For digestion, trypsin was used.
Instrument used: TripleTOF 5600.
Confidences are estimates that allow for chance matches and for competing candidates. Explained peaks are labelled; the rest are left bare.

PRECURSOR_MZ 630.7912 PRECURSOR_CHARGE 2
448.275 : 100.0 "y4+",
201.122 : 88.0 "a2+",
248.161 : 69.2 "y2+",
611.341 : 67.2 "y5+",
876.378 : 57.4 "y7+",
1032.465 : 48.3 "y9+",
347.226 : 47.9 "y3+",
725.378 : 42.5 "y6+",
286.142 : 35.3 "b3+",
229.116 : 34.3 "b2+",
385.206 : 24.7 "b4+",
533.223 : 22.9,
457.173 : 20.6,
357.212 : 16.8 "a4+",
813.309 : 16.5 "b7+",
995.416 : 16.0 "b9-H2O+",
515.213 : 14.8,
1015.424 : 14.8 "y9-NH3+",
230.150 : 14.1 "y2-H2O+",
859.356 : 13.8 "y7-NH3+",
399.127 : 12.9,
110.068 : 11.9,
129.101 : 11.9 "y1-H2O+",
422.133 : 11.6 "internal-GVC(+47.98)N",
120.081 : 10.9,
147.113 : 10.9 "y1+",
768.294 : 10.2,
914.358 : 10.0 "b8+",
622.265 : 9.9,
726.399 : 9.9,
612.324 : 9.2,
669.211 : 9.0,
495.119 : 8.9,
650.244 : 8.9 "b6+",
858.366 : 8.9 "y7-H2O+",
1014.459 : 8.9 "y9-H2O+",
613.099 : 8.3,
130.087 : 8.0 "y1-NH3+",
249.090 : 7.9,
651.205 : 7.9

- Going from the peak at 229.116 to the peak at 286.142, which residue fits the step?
  The gap comes to 57.026. The residue that fits is glycine (G), residue mass 57.021.

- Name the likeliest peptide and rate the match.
  DIGVC(+47.98)NYTVTK
Confidence in the match: 90%

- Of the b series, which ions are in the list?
  b2, b3, b4, b6, b7 and b8.

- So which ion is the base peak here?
  It is y4+ at m/z 448.275: the last 4 residues (TVTK), charge 1+.